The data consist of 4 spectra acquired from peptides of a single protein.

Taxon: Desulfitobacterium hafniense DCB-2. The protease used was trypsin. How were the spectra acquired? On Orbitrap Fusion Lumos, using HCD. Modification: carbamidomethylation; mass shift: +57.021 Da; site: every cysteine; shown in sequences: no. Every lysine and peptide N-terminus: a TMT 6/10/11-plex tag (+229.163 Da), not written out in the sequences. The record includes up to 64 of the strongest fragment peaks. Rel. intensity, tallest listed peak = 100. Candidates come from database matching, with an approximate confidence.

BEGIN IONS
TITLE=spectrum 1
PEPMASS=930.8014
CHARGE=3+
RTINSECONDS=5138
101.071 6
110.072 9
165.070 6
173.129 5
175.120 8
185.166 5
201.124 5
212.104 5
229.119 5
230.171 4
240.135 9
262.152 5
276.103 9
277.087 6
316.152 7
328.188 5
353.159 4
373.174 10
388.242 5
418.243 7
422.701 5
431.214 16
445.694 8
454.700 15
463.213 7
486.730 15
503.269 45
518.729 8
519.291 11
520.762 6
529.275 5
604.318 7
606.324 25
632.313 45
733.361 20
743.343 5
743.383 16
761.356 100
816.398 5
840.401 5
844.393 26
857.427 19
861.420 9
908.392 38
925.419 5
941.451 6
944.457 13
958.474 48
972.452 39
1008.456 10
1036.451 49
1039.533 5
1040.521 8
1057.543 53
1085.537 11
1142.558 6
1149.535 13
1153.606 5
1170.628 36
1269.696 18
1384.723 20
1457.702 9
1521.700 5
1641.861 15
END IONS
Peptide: GTDEEM[+15.9949]QIGSLDVIVTNHSTGVSR
Certainty: 0.99
Annotation: immonium Q = 101.071; immonium H = 110.072; int(SL-CO) = 173.129; y1 = 175.120; int(SL) = 201.124; int(LD) = 229.119; intact tag = 230.171; y2 = 262.152; int(M[+15.9949]Q) = 276.103; int(EM[+15.9949]) = 277.087; int(SLD) = 316.152; int(LDV) = 328.188; int(TNH) = 353.159; int(GSLD) = 373.174; b2 = 388.242; y4 = 418.243; b3 = 503.269; y5 = 519.291; y10-NH3++ = 520.762; y10++ = 529.275; a4 = 604.318; y6 = 606.324; b4 = 632.313; a5 = 733.361; b5-H2O = 743.343; y7 = 743.383; b5 = 761.356; y8-NH3 = 840.401; b6-CH4SO = 844.393; y8 = 857.427; b6 = 908.392; y9-NH3 = 941.451; y9 = 958.474; b7-CH4SO = 972.452; a7 = 1008.456; b7 = 1036.451; y10-H2O = 1039.533; y10-NH3 = 1040.521; y10 = 1057.543; b8-CH4SO = 1085.537; b9-CH4SO = 1142.558; b8 = 1149.535; y11-NH3 = 1153.606; y11 = 1170.628; y12 = 1269.696; y13 = 1384.723; b12-CH4SO = 1457.702; b12 = 1521.700; y16 = 1641.861

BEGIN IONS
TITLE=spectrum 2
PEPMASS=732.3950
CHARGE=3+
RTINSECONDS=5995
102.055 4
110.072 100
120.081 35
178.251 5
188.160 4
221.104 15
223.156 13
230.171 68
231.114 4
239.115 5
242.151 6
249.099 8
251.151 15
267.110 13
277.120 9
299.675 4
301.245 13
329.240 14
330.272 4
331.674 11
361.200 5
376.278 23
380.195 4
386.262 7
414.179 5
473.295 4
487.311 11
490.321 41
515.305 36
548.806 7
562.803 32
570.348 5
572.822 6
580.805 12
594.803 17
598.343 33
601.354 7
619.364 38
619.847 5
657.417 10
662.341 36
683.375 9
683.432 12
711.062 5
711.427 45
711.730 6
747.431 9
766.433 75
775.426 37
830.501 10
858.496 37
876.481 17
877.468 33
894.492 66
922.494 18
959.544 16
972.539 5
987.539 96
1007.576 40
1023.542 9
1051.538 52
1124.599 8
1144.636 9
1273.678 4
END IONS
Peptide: VGEM[+15.9949]IFEHLQFENK
Certainty: 0.99
Annotation: immonium E = 102.055; immonium H = 110.072; immonium F = 120.081; int(HL-CO) = 223.156; intact tag = 230.171; int(EH-CO) = 239.115; int(LQ) = 242.151; int(EH-H2O) = 249.099; int(HL) = 251.151; int(EH) = 267.110; int(FE) = 277.120; a1 = 301.245; b1 = 329.240; y1 = 376.278; int(EHL) = 380.195; b2 = 386.262; int(FEH) = 414.179; y2-NH3 = 473.295; a3 = 487.311; y2 = 490.321; b3 = 515.305; y7++ = 572.822; b8++ = 594.803; b4-CH4SO = 598.343; y3-H2O = 601.354; y3 = 619.364; b4 = 662.341; precursor-CH4SO+++ = 711.062; b5-CH4SO = 711.427; a5 = 747.431; y4 = 766.433; b5 = 775.426; b6-CH4SO = 858.496; y5-H2O = 876.481; y5-NH3 = 877.468; y5 = 894.492; b6 = 922.494; b7-CH4SO = 987.539; y6 = 1007.576; a7 = 1023.542; b7 = 1051.538; b8-CH4SO = 1124.599; y7 = 1144.636; y8 = 1273.678

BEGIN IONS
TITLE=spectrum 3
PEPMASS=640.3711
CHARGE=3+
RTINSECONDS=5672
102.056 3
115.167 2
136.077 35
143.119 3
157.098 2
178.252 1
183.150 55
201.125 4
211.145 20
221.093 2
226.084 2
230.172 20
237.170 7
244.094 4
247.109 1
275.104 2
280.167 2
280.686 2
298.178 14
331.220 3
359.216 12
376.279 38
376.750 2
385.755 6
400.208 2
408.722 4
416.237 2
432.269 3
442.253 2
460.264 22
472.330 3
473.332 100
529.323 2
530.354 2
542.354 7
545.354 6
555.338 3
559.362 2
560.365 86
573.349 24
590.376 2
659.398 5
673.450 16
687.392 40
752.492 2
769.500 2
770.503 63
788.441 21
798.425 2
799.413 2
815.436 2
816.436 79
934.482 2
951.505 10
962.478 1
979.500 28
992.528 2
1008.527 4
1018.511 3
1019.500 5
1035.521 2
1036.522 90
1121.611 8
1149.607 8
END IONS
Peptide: ETLNEYGIPISPK
Certainty: 0.99
Annotation: immonium E = 102.056; immonium Y = 136.077; int(IP-CO) = 183.150; int(IS) = 201.125; int(IP) = 211.145; int(YG) = 221.093; int(NE-H2O) = 226.084; intact tag = 230.172; y2++ = 237.170; int(NE) = 244.094; int(PIS-H2O) = 280.167; y3++ = 280.686; int(PIS) = 298.178; a1 = 331.220; b1 = 359.216; y1 = 376.279; y5-H2O++ = 376.750; y5++ = 385.755; a2 = 432.269; b2-H2O = 442.253; b2 = 460.264; y2 = 473.332; y3-H2O = 542.354; a3 = 545.354; b3-H2O = 555.338; y3 = 560.365; b3 = 573.349; a4 = 659.398; y4 = 673.450; b4 = 687.392; y5-H2O = 752.492; y5 = 770.503; a5 = 788.441; b5-H2O = 798.425; b5-NH3 = 799.413; b5 = 816.436; a6 = 951.505; b6-NH3 = 962.478; b6 = 979.500; a7 = 1008.527; b7-H2O = 1018.511; b7-NH3 = 1019.500; b7 = 1036.522; a8 = 1121.611; b8 = 1149.607

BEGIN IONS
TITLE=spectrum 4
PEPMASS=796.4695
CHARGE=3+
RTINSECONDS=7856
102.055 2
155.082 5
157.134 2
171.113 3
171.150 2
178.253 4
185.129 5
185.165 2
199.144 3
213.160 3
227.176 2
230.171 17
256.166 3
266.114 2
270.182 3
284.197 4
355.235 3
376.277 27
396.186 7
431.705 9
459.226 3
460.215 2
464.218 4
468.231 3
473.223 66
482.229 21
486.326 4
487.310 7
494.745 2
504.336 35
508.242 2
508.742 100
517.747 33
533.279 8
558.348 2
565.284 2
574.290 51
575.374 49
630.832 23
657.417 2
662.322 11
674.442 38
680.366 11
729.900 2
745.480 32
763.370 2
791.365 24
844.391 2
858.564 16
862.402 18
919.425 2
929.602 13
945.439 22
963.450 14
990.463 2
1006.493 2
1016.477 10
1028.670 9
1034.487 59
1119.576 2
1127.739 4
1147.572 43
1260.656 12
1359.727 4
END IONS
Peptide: STDEEATALLVVALAVAQK
Certainty: 0.99
Annotation: immonium E = 102.055; int(AL-CO) = 157.134; int(VA) = 171.113; int(VV-CO) = 171.150; int(AL) = 185.129; int(LV-CO) = 185.165; int(VV) = 199.144; int(LV) = 213.160; int(LL) = 227.176; intact tag = 230.171; int(ALA) = 256.166; int(VVA) = 270.182; int(VAL) = 284.197; int(VALA) = 355.235; y1 = 376.277; y2-H2O = 486.326; y2-NH3 = 487.310; y2 = 504.336; b3 = 533.279; y3-NH3 = 558.348; y3 = 575.374; y4-NH3 = 657.417; b4 = 662.322; y4 = 674.442; y5 = 745.480; a5 = 763.370; b5 = 791.365; b6-H2O = 844.391; y6 = 858.564; b6 = 862.402; y7 = 929.602; b7-H2O = 945.439; b7 = 963.450; a8 = 1006.493; b8-H2O = 1016.477; y8 = 1028.670; b8 = 1034.487; a9 = 1119.576; y9 = 1127.739; b9 = 1147.572; b10 = 1260.656; b11 = 1359.727

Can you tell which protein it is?
Uncharacterized protein (Dhaf_3280, B8G2E8).

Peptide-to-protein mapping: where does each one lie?
GTDEEMQIGSLDVIVTNHSTGVSR (52-75), STDEEATALLVVALAVAQK (100-118), ETLNEYGIPISPK (184-196), VGEMIFEHLQFENK (323-336).

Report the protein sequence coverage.
Residues covered: 70; residues in the protein: 369; coverage: 19%.